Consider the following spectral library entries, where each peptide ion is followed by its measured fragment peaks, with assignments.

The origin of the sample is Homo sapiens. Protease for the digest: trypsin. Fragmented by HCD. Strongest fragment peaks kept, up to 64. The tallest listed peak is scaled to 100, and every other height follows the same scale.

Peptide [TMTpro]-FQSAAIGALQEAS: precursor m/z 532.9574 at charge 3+
#1 120.080 : 15 [F immonium]
#2 153.066 : 6
#3 157.133 : 18 [int. AI-28]
#4 159.076 : 11 [y2-18]
#5 171.112 : 9 [int. IG]
#6 173.092 : 8
#7 177.087 : 17 [y2]
#8 181.060 : 9
#9 185.128 : 8 [int. AI]
#10 197.128 : 6
#11 198.087 : 6
#12 212.647 : 5
#13 213.087 : 5
#14 225.123 : 5
#15 227.840 : 12
#16 230.113 : 6 [int. SAA]
#17 240.097 : 9 [int. QE-18]
#18 241.081 : 11
#19 242.149 : 46 [int. LQ]
#20 258.108 : 20 [int. QE]
#21 259.176 : 5
#22 270.108 : 7
#23 288.134 : 4
#24 290.673 : 10
#25 305.213 : 20 [intact tag]
#26 306.195 : 17
#27 306.697 : 18
#28 311.134 : 7 [int. QEA-18]
#29 312.118 : 4
#30 313.186 : 13 [int. ALQ]
#31 320.193 : 5
#32 320.694 : 5
#33 325.185 : 43
#34 329.145 : 8 [int. QEA]
#35 334.190 : 12
#36 353.182 : 5 [int. LQE-18]
#37 360.703 : 27
#38 369.139 : 8
#39 369.708 : 15
#40 371.192 : 9 [int. LQE]
#41 376.250 : 9
#42 405.227 : 14
#43 416.177 : 5 [y4-18]
#44 424.286 : 18 [a1]
#45 452.281 : 64 [b1]
#46 461.769 : 8
#47 469.308 : 26
#48 490.279 : 18
#49 499.249 : 7
#50 525.797 : 5
#51 552.344 : 6 [a2]
#52 580.340 : 43 [b2]
#53 639.378 : 8 [a3]
#54 649.361 : 57 [b3-18]
#55 667.371 : 45 [b3]
#56 710.413 : 11 [a4]
#57 720.398 : 11 [b4-18]
#58 738.408 : 56 [b4]
#59 781.451 : 5 [a5]
#60 791.435 : 7 [b5-18]
#61 809.445 : 100 [b5]
#62 922.531 : 8 [b6]
#63 979.550 : 9 [b7]
#64 1050.587 : 11 [b8]
Reliability: confident, 99%